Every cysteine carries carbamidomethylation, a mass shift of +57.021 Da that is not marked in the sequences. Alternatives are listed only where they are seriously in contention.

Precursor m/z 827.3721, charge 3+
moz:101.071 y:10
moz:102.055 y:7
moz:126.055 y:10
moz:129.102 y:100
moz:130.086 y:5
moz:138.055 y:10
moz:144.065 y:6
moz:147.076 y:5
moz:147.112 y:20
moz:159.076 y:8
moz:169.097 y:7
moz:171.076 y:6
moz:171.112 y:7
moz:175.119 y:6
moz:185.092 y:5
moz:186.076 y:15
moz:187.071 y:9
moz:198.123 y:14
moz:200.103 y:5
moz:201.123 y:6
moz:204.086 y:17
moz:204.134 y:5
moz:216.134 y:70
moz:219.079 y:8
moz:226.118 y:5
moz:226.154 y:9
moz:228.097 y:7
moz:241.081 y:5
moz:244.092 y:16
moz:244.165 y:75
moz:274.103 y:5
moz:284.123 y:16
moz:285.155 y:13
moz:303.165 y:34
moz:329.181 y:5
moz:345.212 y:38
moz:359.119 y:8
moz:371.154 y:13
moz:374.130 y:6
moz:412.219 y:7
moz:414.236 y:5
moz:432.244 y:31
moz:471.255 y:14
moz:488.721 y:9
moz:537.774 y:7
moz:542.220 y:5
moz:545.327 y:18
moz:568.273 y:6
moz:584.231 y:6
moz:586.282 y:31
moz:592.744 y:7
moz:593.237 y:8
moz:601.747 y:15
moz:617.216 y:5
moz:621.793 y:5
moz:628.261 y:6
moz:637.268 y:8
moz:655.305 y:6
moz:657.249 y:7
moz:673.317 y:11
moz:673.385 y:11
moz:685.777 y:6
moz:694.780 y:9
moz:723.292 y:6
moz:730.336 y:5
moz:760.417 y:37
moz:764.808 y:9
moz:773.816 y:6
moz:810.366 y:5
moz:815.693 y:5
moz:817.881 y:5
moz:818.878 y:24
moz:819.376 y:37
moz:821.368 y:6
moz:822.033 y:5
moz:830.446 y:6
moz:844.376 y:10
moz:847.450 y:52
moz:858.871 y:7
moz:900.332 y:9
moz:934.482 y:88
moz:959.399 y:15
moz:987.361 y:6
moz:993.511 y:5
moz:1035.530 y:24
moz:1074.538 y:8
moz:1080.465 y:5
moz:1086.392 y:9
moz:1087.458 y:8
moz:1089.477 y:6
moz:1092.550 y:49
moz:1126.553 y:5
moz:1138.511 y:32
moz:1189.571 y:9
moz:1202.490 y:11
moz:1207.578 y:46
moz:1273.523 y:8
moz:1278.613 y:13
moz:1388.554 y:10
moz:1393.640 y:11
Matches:
1. SKSPADSGNDQDAN[+0.9840]GTSSSQLSTPK | 99%
Calculated mass: 2479.0946 Da; Backbone bonds with an ion: 22 of 24; Taxon: Homo sapiens; Observed mass: 2479.094 Da; Residues whose order the peaks leave open: S1-K2, P4-A5
Ion assignments:
- imm Q, 101.071
- y1-H2O, 129.102
- y1-NH3, 130.086
- y1, 147.112
- int GT, 159.076
- int PA, 169.097
- int SP, 185.092
- int AD, 187.071
- b2-H2O, 198.123
- int LS, 201.123
- b2, 216.134
- y2-H2O, 226.154
- int DQ, 244.092
- y2, 244.165
- int ADS, 274.103
- int PAD, 284.123
- b3-H2O, 285.155
- b3, 303.165
- int SQL, 329.181
- y3, 345.212
- int DQD, 359.119
- int SPAD, 371.154
- int DSGN, 374.130
- y4-H2O, 414.236
- y4, 432.244
- b5, 471.255
- y11-H2O²⁺, 537.774
- int PADSGN, 542.220
- y5, 545.327
- b6-H2O, 568.273
- b6, 586.282
- b12-H2O²⁺, 592.744
- b12-NH3²⁺, 593.237
- b12²⁺, 601.747
- b13-H2O²⁺, 628.261
- b13²⁺, 637.268
- b7-H2O, 655.305
- b7, 673.317
- y6, 673.385
- b14-H2O²⁺, 685.777
- b14²⁺, 694.780
- b15²⁺, 723.292
- b8, 730.336
- y7, 760.417
- b16-H2O²⁺, 764.808
- b16²⁺, 773.816
- precursor-H2O³⁺, 821.368
- b9, 844.376
- y8, 847.450
- y9, 934.482
- b10, 959.399
- y10, 1035.530
- y11-H2O, 1074.538
- y22-H2O²⁺, 1080.465
- b11, 1087.458
- y22²⁺, 1089.477
- y11, 1092.550
- y12-H2O, 1189.571
- b12, 1202.490
- y12, 1207.578
- b13, 1273.523
- y13, 1278.613
- b14, 1388.554
- y14, 1393.640

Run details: The sample was taken from Homo sapiens. Conditions of this sample: method: strong cation exchange fractionation; extract: strong cation exchange peptide fraction; fraction: SCX fraction 3. The sample was digested using trypsin. The data were collected using HCD fragmentation.